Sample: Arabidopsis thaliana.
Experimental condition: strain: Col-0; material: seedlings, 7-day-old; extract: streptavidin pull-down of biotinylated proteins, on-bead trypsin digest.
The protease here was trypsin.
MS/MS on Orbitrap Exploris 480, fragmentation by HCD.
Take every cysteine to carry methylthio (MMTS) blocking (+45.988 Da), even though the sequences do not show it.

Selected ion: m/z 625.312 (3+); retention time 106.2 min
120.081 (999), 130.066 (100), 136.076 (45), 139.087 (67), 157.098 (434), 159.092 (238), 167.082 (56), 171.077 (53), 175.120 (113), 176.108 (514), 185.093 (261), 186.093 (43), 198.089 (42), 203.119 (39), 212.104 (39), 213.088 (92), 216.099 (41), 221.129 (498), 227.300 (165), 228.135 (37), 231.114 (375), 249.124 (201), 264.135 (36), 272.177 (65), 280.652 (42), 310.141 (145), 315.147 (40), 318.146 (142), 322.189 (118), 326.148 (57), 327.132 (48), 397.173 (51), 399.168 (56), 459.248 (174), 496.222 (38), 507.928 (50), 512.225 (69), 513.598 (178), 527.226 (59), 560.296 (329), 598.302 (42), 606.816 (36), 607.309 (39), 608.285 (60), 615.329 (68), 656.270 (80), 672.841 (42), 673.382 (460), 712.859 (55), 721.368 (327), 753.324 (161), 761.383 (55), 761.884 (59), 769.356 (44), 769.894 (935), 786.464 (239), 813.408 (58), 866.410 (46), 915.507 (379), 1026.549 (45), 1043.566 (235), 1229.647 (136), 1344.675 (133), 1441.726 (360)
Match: FTSPPDWQEILTHFR
Match probability: 0.99
Modifications: none; Matched intensity: 83%; Cleavages seen: 13 of 14; Observed mass: 1872.914 Da
Interpreted peaks: 120.081 (imm(F)), 769.894 (y12++), 221.129 (a2), 673.382 (y5), 157.098 (SP-CO internal), 915.507 (y7), 231.114 (b2-H2O), 1441.726 (y11), 560.296 (y4), 721.368 (y11++), 185.093 (SP internal), 786.464 (y6), 159.092 (imm(W)), 1043.566 (y8), 249.124 (b2), 513.598 (y12+++), 459.248 (y3), 753.324 (PPDWQE internal), 310.141 (PPD internal), 318.146 (b3-H2O), 1229.647 (y9), 1344.675 (y10), 322.189 (y2), 175.120 (y1), 213.088 (PD internal), 656.270 (PDWQE internal), 615.329 (y9++), 527.226 (PDWQ internal), 761.884 (y12-NH3++ M+1), 813.408 (y13++), 399.168 (PDW internal), 167.082 (SP-H2O internal), 761.383 (y12-NH3++), 712.859 (y11-NH3++), 397.173 (SPPD internal), 1026.549 (y8-NH3), 769.356 (PDWQEI internal), 672.841 (y10++), 280.652 (y4++), 315.147 (WQ internal), 496.222 (PPDW internal), 606.816 (y9-NH3++)